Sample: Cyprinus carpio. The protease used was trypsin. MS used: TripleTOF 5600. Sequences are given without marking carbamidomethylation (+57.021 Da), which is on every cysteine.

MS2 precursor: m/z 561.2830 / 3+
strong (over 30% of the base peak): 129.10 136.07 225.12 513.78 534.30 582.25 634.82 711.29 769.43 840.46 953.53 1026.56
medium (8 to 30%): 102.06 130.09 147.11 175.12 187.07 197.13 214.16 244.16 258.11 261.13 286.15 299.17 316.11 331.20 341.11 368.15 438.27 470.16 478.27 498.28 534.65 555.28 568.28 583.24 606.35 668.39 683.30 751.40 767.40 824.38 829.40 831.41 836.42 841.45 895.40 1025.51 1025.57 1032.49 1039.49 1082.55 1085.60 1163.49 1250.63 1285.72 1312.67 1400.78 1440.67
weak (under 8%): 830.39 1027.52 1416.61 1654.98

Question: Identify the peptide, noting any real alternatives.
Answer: QIGDGEEIAYKFSPK
Confidence: very strong
Next best: none

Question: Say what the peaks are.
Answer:
- 129.10: y1-H2O
- 130.09: y1-NH3
- 136.07: imm. Y
- 147.11: y1
- 187.07: internal GE
- 214.16: a2
- 225.12: b2-NH3
- 244.16: y2
- 299.17: b3
- 316.11: internal GEE
- 331.20: y3
- 478.27: y4
- 555.28: prec-H2O 3+
- 582.25: b6-H2O
- 583.24: b6-NH3
- 606.35: y5
- 634.82: y11 2+
- 711.29: b7-H2O
- 751.40: y6-H2O
- 769.43: y6
- 824.38: b8-H2O
- 840.46: y7
- 895.40: b9-H2O
- 953.53: y8
- 1250.63: y11-H2O
- 1440.67: y13

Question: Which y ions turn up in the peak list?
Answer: y1, y2, y3, y4, y5, y6, y7, y8, y11 and y13.